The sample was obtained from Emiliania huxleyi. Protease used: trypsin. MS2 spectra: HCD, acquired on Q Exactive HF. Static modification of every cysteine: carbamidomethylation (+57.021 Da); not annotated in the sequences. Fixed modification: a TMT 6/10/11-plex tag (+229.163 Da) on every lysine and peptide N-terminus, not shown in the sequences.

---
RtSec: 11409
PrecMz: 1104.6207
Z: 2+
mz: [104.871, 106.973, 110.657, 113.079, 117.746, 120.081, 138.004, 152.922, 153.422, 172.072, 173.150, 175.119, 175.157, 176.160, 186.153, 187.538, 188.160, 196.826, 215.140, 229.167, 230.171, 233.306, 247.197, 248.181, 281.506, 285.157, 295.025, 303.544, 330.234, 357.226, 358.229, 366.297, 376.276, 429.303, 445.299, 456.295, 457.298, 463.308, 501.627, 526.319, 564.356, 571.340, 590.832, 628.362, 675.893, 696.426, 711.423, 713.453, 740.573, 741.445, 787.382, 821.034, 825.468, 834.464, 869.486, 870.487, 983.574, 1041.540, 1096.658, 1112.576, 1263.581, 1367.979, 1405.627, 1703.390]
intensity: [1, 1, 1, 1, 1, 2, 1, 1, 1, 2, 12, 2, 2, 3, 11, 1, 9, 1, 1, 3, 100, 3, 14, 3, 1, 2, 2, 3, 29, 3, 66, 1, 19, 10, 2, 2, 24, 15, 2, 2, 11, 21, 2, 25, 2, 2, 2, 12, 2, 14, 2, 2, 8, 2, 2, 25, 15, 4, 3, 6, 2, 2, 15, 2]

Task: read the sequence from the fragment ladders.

Neutral precursor mass: 2207.227 Da, from m/z 1104.6207 at charge 2+.

y series, read from the C-terminus, starting from water plus a proton (19.018):
y1 376.276: +357.258 = K(+229.16)
y2 463.308: +87.032 = S
y3 564.356: +101.048 = T
y4 711.423: +147.067 = F
y5 825.468: +114.045 = N
y7 1041.540: +216.072 = a gap that fits D + T, or E + S (order open)
y8 1112.576: +71.036 = A
The gap from the last y ion to the whole peptide (MH+) is 1095.66, which corresponds to a gap that this step does not resolve

Reading from the N-terminal end, the b series starts at a proton (1.007):
b1 358.229: +357.222 = Q with the terminal +229.16
b2 457.298: +99.069 = V
b3 571.340: +114.042 = N
b4 628.362: +57.022 = G
b5 741.445: +113.083 = L/I
b6 870.487: +129.042 = E
b7 983.574: +113.087 = L/I
b8 1096.658: +113.084 = L/I

Result: QVNGLELLA{216.072}NFTSK, incomplete where a mass is shown. L = Leu or Ile.

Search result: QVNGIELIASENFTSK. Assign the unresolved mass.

SE accounts for the 216.072 gap (calc. 216.075).
Whole peptide: calculated 2207.220 Da, measured 2207.227.

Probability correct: 99%
Peak identities: 120.08 -> imm F; 172.07 -> int NG; 230.17 -> intact tag; 285.16 -> int NGI; 330.23 -> a1; 358.23 -> b1; 376.28 -> y1; 429.30 -> a2; 445.30 -> y2-H2O; 457.30 -> b2; 463.31 -> y2; 564.36 -> y3; 571.34 -> b3; 628.36 -> b4; 711.42 -> y4; 713.45 -> a5; 741.45 -> b5; 825.47 -> y5; 870.49 -> b6; 983.57 -> b7; 1041.54 -> y7; 1096.66 -> b8; 1112.58 -> y8